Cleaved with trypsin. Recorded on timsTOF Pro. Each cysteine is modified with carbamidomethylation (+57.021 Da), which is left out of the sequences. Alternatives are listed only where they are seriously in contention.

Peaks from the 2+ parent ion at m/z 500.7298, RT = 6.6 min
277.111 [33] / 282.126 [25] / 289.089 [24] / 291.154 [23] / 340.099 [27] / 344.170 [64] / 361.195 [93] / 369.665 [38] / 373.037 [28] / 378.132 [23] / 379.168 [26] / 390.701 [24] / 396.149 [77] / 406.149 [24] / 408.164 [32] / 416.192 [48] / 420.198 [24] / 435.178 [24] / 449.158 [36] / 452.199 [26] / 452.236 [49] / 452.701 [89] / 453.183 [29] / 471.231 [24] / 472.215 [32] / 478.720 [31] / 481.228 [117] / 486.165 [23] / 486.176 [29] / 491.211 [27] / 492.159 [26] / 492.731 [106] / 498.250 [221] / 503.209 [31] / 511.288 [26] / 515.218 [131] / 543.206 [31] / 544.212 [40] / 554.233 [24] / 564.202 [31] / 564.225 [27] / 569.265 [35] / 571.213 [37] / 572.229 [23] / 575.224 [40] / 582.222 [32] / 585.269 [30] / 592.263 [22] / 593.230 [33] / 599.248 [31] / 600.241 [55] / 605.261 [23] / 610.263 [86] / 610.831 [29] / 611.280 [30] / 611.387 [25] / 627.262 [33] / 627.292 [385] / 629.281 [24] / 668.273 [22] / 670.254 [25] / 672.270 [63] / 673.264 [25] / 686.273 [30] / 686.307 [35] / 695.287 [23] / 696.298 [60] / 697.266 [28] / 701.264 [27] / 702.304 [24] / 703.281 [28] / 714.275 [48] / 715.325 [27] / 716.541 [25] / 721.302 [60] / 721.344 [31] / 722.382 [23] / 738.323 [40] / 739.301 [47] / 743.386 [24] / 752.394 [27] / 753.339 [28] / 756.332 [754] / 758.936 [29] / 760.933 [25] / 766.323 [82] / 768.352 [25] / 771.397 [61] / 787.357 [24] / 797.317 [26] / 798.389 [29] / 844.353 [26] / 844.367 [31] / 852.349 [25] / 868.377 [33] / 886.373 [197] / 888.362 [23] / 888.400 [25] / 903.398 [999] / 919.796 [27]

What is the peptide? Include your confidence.
PFEEHWR
Probability: 99%

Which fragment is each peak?
y(2) 361.195 | y(3) 498.250 | y(4) 627.292 | y(5) 756.332 | y(6) 903.398 | y(6)^2 452.199 | b(4) 503.209 | y(2)-17 344.170 | y(3)-17 481.228 | y(4)-17 610.263 | y(5)-18 738.323 | y(5)-17 739.301 | y(5)-18^2 369.665 | y(6)-17 886.373 | int(EEH) 396.149 | int(EHW) 453.183 | int(EEHW) 582.222

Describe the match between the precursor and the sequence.
From the calculated m/z, 500.7354, an error of -11.2 ppm follows.

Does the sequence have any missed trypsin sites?
Zero.

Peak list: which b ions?
b4.

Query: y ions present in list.
y2, y3, y4, y5 and y6.